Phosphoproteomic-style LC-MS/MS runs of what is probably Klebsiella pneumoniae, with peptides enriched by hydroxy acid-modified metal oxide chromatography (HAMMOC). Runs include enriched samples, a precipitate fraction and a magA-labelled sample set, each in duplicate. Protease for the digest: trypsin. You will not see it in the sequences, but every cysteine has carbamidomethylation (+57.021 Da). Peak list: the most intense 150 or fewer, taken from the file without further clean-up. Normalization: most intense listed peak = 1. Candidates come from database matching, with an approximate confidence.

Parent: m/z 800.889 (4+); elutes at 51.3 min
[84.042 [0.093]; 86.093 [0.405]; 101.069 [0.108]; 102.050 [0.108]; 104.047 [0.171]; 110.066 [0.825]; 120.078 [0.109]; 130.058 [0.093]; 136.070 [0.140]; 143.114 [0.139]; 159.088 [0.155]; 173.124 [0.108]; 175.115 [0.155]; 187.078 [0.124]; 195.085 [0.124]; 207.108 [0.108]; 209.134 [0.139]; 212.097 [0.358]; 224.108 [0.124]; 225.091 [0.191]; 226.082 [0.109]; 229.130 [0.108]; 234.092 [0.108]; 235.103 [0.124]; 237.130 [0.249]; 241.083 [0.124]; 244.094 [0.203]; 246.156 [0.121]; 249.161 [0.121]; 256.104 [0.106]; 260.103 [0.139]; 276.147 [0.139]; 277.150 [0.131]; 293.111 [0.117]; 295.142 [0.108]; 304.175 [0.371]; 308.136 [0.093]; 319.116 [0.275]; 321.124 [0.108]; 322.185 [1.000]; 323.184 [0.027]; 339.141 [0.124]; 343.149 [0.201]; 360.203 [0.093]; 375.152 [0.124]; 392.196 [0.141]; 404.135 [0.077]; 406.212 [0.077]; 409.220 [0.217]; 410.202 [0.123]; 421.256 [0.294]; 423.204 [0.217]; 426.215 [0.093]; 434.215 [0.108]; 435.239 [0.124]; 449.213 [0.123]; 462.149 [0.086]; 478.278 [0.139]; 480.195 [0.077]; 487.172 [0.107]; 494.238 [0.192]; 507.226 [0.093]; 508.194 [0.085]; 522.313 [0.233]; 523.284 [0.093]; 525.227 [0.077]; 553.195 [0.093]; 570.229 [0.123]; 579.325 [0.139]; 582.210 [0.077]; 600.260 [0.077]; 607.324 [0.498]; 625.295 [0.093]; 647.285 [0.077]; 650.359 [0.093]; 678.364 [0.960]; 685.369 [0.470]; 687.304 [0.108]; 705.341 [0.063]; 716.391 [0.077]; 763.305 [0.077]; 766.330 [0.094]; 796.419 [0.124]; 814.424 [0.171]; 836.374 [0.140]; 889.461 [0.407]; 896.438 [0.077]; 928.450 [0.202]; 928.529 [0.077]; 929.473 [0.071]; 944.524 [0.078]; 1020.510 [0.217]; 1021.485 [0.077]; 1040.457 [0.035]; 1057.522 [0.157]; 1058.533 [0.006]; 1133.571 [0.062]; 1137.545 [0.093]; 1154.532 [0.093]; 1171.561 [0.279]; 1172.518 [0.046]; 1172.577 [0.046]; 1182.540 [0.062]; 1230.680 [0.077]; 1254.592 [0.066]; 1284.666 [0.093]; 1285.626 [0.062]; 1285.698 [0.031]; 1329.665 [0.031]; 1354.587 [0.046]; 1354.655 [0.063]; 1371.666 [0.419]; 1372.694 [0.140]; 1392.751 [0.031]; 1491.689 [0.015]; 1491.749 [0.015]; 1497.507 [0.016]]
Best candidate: ALHVGEAPNMIVCWGGHSINENEYLYAR - 99%
Mods: only the fixed ones
Chemical formula: C141H210N40O42S2
Monoisotopic mass: 3199.4968 Da
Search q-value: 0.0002
Ions assigned:
| m/z | ion |
|---|---|
| 175.115 | y1 |
| 195.085 | internal GH |
| 226.082 | internal NE-18 |
| 229.130 | y2-17 |
| 244.094 | internal NE |
| 246.156 | y2 |
| 293.111 | internal EY |
| 304.175 | b6^2 |
| 322.185 | b3 |
| 323.184 | b3 iso1 |
| 339.141 | internal GGHS |
| 343.149 | internal PNM |
| 392.196 | y3-17 |
| 404.135 | internal CWG |
| 409.220 | y3 |
| 421.256 | b4 |
| 423.204 | internal HVGE |
| 478.278 | b5 |
| 522.313 | y4 |
| 579.325 | a6 |
| 607.324 | b6 |
| 650.359 | a7 |
| 678.364 | b7 |
| 685.369 | y5 |
| 796.419 | y6-18 |
| 814.424 | y6 |
| 889.461 | b9 |
| 896.438 | y15-17^2 |
| 928.450 | y7 |
| 1020.510 | b10 |
| 1040.457 | y8-17 |
| 1057.522 | y8 |
| 1058.533 | y8 iso1 |
| 1133.571 | b11 |
| 1154.532 | y9-17 |
| 1171.561 | y9 |
| 1172.577 | y9 iso1 |
| 1284.666 | y10 |
| 1354.655 | y11-17 |
| 1371.666 | y11 |
| 1491.689 | y12-17 |